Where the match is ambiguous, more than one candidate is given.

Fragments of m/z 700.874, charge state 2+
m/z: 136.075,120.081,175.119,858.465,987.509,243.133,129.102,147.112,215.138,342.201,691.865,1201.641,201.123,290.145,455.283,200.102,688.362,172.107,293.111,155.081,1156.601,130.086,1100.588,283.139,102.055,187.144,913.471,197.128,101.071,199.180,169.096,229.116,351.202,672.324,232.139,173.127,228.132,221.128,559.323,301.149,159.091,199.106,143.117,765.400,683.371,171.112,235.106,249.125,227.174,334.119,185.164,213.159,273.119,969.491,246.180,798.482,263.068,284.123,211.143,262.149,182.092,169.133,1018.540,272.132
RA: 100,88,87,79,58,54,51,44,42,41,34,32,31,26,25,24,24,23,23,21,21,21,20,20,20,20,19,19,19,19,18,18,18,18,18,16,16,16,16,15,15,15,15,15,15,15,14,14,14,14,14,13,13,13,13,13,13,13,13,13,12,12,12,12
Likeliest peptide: QATLEGLQ[Deamidated]EVVGR, 99%
Cleavages seen: 8 of 12; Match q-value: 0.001; From protein: EMILIN-1 (EMILIN1, Q9Y6C2); Location: 529-541; Neutral mass: 1399.733 Da; Order not fixed by the main ion series: Q1-A2, G6-L7, E9-V11
Identified fragments: a1 (101.071) | imm(E) (102.055) | a2 (172.107) | y1 (175.119) | b2-H2O (182.092) | b2 (200.102) | y2 (232.139) | b3-H2O (283.139) | b3-NH3 (284.123) | b3 (301.149) | y5 (559.323) | y6 (688.362) | p-H2O²⁺ (691.865) | y8 (858.465) | y9-H2O (969.491) | y9 (987.509) | y10 (1100.588) | y11 (1201.641)

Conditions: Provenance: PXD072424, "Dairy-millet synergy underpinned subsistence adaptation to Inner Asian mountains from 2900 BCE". The sample is from Homo sapiens. Sample conditions: material: dental calculus; extract: EDTA demineralization, FASP tryptic digest. Digested with trypsin. Recorded on Q Exactive HF.